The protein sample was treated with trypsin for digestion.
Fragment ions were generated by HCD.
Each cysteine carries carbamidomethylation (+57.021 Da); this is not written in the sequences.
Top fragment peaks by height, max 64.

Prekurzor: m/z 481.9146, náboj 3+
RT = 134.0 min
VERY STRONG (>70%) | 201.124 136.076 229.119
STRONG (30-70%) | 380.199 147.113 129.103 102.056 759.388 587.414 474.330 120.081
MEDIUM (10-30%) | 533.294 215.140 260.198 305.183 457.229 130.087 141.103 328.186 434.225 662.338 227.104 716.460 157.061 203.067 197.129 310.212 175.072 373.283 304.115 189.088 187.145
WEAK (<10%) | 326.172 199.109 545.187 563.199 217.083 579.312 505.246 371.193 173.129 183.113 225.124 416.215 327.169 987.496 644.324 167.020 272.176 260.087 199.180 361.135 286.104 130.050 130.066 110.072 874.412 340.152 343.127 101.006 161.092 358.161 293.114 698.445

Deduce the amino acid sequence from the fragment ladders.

Given a precursor m/z of 481.9146 and a charge of 3+, the neutral mass equals 1442.722 Da.

With water plus a proton (19.018) as the starting point, the y ladder from the C-terminus reads:
y1 147.113: +128.095 = K
y3 305.183: +158.070 = a gap consistent with A + S, or G + T
y4 434.225: +129.042 = E
y5 533.294: +99.069 = V
y6 662.338: +129.044 = E
y7 759.388: +97.050 = P
y8 874.412: +115.024 = D
y9 987.496: +113.084 = L/I
Last y ion to whole peptide (MH+): 456.23 = an unassigned stretch

Starting from a proton (1.007), the b series reads from the N-terminus:
b2 229.119: +228.112 = a gap consistent with D + L/I, or E + V, or M + P
b3 328.186: +99.067 = V
b4 457.229: +129.043 = E

Putting the steps together: [228.112 Da]VELDPEVE[158.070 Da]K. This is not a full sequence. Any L could be I.

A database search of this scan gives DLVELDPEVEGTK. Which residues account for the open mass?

228.112: DL, 228.111 by calculation
158.070: GT, 158.069 by calculation
Peptide mass: 1442.714 Da (calculated).

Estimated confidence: very high
Interpreted peaks:
imm E: 102.056
y1-H2O+: 129.103
y1-NH3+: 130.087
y1+: 147.113
PE-CO internal: 199.109
a2+: 201.124
PE internal: 227.104
b2+: 229.119
y3+: 305.183
LDP internal: 326.172
b3+: 328.186
ELD-H2O internal: 340.152
ELD internal: 358.161
y7-H2O++: 371.193
y7++: 380.199
y4-H2O+: 416.215
y4+: 434.225
b4+: 457.229
y5+: 533.294
y6-H2O+: 644.324
y6+: 662.338
y7+: 759.388
y8+: 874.412
y9+: 987.496